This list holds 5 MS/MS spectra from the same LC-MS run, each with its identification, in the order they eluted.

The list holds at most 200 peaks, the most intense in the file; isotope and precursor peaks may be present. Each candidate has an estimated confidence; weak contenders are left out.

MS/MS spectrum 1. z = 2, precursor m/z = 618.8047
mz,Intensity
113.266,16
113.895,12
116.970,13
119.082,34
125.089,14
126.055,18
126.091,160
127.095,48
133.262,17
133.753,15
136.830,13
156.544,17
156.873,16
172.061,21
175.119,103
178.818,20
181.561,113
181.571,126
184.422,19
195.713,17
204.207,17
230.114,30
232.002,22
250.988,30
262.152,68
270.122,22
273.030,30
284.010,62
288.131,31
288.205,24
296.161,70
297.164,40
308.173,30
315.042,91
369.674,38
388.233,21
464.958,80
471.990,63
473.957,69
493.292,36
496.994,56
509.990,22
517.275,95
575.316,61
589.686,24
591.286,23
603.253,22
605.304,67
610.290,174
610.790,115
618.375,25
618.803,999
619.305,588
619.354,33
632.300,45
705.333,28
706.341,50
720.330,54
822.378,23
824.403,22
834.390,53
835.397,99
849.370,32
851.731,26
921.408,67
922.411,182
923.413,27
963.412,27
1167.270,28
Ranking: {"RK[+42.0106]YDDENVR": 0.99}
Modified residues: acetylation on K2
Bonds covered: 5 of 8
From protein: General negative regulator of transcription subunit 4 (MOT2, P34909)
Location: 79-87
Explained peaks: 126.091 K(ac)-NH3 immonium | 175.119 y1 | 388.233 y3 | 517.275 y4 | 605.304 b4 | 610.290 p-NH3^2+ | 610.790 p-NH3^2+ iso1 | 618.803 p^2+ | 619.305 p^2+ iso1 | 632.300 y5 | 720.330 b5 | 849.370 b6 | 963.412 b7

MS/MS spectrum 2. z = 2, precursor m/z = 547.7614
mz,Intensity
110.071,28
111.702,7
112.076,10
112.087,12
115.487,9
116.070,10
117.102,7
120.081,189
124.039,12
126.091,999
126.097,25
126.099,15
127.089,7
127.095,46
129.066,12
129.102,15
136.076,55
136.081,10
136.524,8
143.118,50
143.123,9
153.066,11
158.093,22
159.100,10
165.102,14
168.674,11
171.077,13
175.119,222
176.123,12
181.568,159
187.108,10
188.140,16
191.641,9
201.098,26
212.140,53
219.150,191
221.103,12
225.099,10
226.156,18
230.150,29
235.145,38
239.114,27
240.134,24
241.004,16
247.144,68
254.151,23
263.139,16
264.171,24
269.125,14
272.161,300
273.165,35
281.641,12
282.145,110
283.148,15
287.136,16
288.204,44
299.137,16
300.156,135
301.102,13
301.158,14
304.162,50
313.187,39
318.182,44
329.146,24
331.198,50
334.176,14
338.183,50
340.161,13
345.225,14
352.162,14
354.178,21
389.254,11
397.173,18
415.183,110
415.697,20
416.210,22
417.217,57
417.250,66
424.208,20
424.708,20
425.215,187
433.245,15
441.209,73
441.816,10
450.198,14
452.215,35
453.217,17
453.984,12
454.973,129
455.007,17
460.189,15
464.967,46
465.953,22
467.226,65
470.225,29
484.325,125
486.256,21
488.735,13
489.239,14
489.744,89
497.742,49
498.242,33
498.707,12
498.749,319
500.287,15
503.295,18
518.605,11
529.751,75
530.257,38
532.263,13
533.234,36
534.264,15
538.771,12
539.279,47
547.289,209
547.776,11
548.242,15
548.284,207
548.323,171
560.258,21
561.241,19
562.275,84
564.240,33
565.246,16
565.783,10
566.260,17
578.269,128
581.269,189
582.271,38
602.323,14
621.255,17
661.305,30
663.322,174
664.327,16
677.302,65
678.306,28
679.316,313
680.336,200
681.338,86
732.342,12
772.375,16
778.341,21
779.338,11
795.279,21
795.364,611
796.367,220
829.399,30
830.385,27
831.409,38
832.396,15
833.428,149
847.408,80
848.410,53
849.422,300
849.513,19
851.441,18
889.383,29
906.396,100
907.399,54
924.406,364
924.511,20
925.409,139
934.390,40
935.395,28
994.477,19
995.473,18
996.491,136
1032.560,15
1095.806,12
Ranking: {"K[+42.0106]EDVNYER": 0.99}
Modified residues: acetylation on K1
Bonds covered: 7 of 7
From protein: Protein STU2 (STU2, P46675)
Location: 803-810
Explained peaks: 112.087 R-NH3 immonium | 126.091 K(ac)-NH3 immonium | 136.076 Y immonium | 143.118 a1 | 158.093 y1-NH3 | 175.119 y1 | 176.123 y1 iso1 | 272.161 a2 | 273.165 a2 iso1 | 282.145 b2-H2O | 283.148 b2-H2O iso1 | 287.136 y2-NH3 | 300.156 b2 | 301.158 b2 iso1 | 304.162 y2 | 329.146 int. DVN | 397.173 b3-H2O | 415.183 b3 | 450.198 y3-NH3 | 467.226 y3 | 564.240 y4-NH3 | 565.246 y4-NH3 iso1 | 581.269 y4 | 582.271 y4 iso1 | 680.336 y5 | 681.338 y5 iso1 | 778.341 y6-NH3 | 779.338 y6-NH3 iso1 | 795.364 y6 | 796.367 y6 iso1 | 906.396 y7-H2O | 907.399 y7-H2O iso1 | 924.406 y7 | 925.409 y7 iso1

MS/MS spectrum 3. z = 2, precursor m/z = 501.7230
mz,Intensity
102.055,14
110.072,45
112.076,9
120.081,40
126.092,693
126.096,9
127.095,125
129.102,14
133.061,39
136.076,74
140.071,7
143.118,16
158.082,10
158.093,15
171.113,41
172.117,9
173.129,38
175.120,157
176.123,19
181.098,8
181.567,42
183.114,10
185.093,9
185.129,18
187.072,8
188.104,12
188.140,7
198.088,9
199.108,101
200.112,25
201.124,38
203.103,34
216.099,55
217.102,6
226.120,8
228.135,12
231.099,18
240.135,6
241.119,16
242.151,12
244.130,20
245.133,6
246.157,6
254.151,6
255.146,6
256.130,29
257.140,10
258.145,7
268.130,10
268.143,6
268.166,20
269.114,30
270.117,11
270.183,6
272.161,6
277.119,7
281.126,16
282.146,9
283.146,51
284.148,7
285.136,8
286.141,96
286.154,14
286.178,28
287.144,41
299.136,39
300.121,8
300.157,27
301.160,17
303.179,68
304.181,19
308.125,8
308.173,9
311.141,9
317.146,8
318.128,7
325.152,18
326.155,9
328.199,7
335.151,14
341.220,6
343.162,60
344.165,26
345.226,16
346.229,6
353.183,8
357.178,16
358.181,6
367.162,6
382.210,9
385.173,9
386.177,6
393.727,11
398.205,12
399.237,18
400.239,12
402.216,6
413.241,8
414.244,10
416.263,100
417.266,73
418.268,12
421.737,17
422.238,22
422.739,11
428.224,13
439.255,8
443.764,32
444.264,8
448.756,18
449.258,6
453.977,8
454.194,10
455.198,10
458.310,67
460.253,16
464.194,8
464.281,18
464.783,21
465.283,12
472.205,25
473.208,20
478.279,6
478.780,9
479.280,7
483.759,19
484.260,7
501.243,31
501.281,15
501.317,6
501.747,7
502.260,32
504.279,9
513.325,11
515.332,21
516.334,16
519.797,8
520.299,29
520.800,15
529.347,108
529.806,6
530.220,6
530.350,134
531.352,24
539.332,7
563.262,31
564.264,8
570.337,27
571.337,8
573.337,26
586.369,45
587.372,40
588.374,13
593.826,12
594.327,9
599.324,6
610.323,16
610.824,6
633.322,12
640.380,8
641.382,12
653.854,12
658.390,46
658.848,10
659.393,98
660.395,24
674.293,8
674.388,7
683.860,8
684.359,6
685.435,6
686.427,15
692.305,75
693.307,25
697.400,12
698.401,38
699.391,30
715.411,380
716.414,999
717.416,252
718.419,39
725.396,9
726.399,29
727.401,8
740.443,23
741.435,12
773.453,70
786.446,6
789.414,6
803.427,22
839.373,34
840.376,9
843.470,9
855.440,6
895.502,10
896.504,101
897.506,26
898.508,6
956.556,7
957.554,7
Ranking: {"YFEVEC[+57.0215]R": 0.90}
Modified residues: carbamidomethylation on C6
Bonds covered: 6 of 6
From protein: Glutamate decarboxylase (GAD1, Q04792)
Location: 201-207
Explained peaks: 102.055 E immonium | 120.081 F immonium | 136.076 Y immonium | 158.093 y1-NH3 | 175.120 y1 | 176.123 y1 iso1 | 283.146 a2 | 284.148 a2 iso1 | 311.141 b2 | 318.128 y2-NH3 | 335.151 y2 | 464.194 y3 | 563.262 y4 | 564.264 y4 iso1 | 674.293 y5-H2O | 692.305 y5 | 693.307 y5 iso1 | 839.373 y6 | 840.376 y6 iso1

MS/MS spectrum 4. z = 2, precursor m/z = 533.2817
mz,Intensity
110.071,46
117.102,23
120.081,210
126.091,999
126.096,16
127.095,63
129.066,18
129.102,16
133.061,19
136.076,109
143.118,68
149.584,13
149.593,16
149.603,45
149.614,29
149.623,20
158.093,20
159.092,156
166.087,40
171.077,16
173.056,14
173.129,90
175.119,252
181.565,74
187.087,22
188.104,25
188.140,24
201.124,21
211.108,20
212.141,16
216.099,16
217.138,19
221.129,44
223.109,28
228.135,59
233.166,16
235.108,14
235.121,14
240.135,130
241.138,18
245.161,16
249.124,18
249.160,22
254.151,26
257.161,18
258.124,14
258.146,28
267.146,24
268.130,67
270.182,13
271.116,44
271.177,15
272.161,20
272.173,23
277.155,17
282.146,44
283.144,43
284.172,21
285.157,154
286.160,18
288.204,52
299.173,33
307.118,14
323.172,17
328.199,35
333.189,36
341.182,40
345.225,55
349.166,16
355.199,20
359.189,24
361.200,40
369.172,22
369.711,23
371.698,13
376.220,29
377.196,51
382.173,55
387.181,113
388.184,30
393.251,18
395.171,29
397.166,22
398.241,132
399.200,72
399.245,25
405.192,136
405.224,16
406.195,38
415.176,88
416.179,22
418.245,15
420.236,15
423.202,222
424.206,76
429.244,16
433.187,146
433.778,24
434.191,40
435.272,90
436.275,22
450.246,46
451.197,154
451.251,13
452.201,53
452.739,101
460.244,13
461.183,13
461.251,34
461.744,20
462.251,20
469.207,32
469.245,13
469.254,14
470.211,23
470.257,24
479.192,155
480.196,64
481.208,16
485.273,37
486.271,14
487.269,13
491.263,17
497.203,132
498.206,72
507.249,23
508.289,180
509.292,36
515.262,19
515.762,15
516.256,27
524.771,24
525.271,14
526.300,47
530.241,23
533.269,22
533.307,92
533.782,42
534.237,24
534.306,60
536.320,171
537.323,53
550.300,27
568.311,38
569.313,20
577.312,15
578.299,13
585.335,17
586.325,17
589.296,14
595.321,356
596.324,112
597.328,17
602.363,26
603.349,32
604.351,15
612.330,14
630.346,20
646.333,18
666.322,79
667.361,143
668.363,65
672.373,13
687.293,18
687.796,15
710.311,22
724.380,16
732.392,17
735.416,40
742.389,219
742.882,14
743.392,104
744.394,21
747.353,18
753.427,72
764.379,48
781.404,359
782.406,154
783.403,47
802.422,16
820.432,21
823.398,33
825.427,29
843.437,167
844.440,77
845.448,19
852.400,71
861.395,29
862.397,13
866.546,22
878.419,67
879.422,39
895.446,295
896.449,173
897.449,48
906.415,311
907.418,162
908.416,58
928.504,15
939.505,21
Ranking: {"K[+42.0106]NNMTFIR": 0.99}
Modified residues: acetylation on K1
Bonds covered: 7 of 7
From protein: Ribosome biogenesis protein RPF2 (RPF2, P36160)
Location: 97-104
Explained peaks: 120.081 F immonium | 126.091 K(ac)-NH3 immonium | 127.095 K(ac)-NH3 immonium iso1 | 143.118 a1 | 158.093 y1-NH3 | 175.119 y1 | 257.161 a2 | 267.146 b2-H2O | 268.130 b2-NH3 | 271.177 y2-NH3 | 285.157 b2 | 286.160 b2 iso1 | 288.204 y2 | 382.173 b3-NH3 | 399.200 b3 | 418.245 y3-NH3 | 435.272 y3 | 436.275 y3 iso1 | 461.183 int. NNMT | 524.771 p-NH3^2+ | 525.271 p-NH3^2+ iso1 | 530.241 b4 | 536.320 y4 | 537.323 y4 iso1 | 667.361 y5 | 668.363 y5 iso1 | 764.379 y6-NH3 | 781.404 y6 | 782.406 y6 iso1 | 783.403 y6 iso2 | 878.419 y7-NH3 | 879.422 y7-NH3 iso1 | 895.446 y7 | 896.449 y7 iso1 | 897.449 y7 iso2

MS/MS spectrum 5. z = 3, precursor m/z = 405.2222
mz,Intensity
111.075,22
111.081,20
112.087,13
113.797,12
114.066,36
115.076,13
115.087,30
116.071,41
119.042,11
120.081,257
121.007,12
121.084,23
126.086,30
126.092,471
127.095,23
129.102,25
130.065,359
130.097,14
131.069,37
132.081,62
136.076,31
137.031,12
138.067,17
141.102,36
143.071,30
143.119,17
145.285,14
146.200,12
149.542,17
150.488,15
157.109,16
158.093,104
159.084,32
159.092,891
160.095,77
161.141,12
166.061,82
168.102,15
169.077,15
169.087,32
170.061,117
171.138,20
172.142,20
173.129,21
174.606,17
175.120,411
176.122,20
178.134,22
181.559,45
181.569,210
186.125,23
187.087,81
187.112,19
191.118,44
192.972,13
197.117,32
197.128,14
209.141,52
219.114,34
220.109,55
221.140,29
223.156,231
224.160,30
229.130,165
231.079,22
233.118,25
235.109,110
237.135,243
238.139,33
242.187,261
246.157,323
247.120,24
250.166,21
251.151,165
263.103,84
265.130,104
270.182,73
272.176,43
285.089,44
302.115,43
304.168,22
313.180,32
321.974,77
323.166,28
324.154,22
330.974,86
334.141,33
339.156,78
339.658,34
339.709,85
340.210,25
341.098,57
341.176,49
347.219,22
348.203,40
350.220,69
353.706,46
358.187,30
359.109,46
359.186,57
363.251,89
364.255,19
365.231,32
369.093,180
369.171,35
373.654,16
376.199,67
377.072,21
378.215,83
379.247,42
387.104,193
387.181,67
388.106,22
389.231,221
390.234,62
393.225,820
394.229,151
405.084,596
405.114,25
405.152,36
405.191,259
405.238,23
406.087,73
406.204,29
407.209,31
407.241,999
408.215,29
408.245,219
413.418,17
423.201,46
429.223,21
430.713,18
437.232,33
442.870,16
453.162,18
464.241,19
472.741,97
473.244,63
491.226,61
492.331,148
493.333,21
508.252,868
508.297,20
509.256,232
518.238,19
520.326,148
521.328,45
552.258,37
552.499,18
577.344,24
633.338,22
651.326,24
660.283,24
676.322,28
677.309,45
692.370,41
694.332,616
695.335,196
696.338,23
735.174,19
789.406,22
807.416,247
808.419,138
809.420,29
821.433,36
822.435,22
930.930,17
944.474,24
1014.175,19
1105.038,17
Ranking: {"K[+42.0106]VHIWDFAR": 0.99}
Modified residues: acetylation on K1
Bonds covered: 7 of 8
From protein: Glutamate--tRNA ligase, cytoplasmic (GUS1, P46655)
Location: 422-430
Explained peaks: 112.087 R-NH3 immonium | 120.081 F immonium | 121.084 F immonium iso1 | 126.092 K(ac)-NH3 immonium | 127.095 K(ac)-NH3 immonium iso1 | 143.119 a1 | 157.109 y1-H2O | 158.093 y1-NH3 | 159.092 W immonium | 160.095 W immonium iso1 | 175.120 y1 | 176.122 y1 iso1 | 191.118 int. FA-CO | 197.117 y3^2+ | 209.141 int. VH-CO | 219.114 int. FA | 223.156 int. HI-CO | 224.160 int. HI-CO iso1 | 229.130 y2-NH3 | 235.109 int. DF-CO | 237.135 int. VH | 238.139 int. VH iso1 | 242.187 a2 | 246.157 y2 | 251.151 int. HI | 263.103 int. DF | 270.182 b2 | 302.115 int. WD | 334.141 int. DFA | 339.156 y5-NH3^2+ | 339.658 y5-NH3^2+ iso1 | 350.220 int. VHI | 353.706 b5^2+ | 376.199 y3-NH3 | 379.247 a3 | 389.231 b3-H2O | 390.234 b3-H2O iso1 | 393.225 y3 | 394.229 y3 iso1 | 407.241 b3 | 408.245 b3 iso1 | 437.232 int. HIW | 472.741 y7^2+ | 473.244 y7^2+ iso1 | 491.226 y4-NH3 | 492.331 a4 | 493.333 a4 iso1 | 508.252 y4 | 509.256 y4 iso1 | 520.326 b4 | 521.328 b4 iso1 | 552.258 int. HIWD | 676.322 y5-H2O | 677.309 y5-NH3 | 694.332 y5 | 695.335 y5 iso1 | 696.338 y5 iso2 | 789.406 y6-H2O | 807.416 y6 | 808.419 y6 iso1 | 809.420 y6 iso2 | 821.433 b6 | 822.435 b6 iso1 | 944.474 y7

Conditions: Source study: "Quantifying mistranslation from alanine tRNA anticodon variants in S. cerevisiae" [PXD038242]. This one is from Saccharomyces cerevisiae. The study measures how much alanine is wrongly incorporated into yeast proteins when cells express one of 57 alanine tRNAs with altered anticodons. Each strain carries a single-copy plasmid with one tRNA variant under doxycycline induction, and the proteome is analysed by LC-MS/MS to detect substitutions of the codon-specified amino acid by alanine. Conditions of this sample: material: cells; medium: medium lacking leucine and uracil. Protease used: trypsin. Acquisition: HCD on Orbitrap Eclipse.